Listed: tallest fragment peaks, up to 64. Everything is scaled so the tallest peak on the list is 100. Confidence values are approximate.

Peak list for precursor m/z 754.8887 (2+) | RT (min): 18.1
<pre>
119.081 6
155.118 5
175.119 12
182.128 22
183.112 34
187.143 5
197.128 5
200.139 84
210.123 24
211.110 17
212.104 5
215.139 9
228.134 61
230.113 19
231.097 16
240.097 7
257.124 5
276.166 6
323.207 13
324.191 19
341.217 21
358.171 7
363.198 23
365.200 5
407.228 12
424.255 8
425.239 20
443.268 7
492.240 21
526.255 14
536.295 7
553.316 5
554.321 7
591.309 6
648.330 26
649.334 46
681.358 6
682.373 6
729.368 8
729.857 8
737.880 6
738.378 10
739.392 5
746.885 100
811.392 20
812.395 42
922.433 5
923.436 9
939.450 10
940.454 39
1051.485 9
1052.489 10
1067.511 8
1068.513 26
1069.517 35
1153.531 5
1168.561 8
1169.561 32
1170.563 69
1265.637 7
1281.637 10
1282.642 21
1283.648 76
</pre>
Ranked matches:
1. QVLTQQYGVESTR (0.99)
Formula: C64H105N19O23
Theoretical neutral mass: 1507.7631 Da
Mass error: -0.1 ppm
Backbone bonds with an ion: 11 of 12
Order taken from the database: Q1-V2
Peak labels: 200.139: a2, 228.134: b2, 648.330: y6, 210.123: b2-H2O, 363.198: y3, 341.217: b3, 492.240: y4, 425.239: b4-NH3, 811.392: y7, 324.191: b3-NH3, 211.110: b2-NH3, 323.207: b3-H2O, 175.119: y1, 1281.637: y11, 939.450: y8, 1168.561: y10, 1067.511: y9, 424.255: b4-H2O, 358.171: TQQ internal, 681.358: b6-NH3, 591.309: y5, 276.166: y2, 922.433: y8-NH3

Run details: Conditions of this sample: material: biological traces on historical clothing; extract: SDS-PAGE single band, trypsin digest. The proteins had been digested by trypsin. The instrument in this experiment was Orbitrap Astral.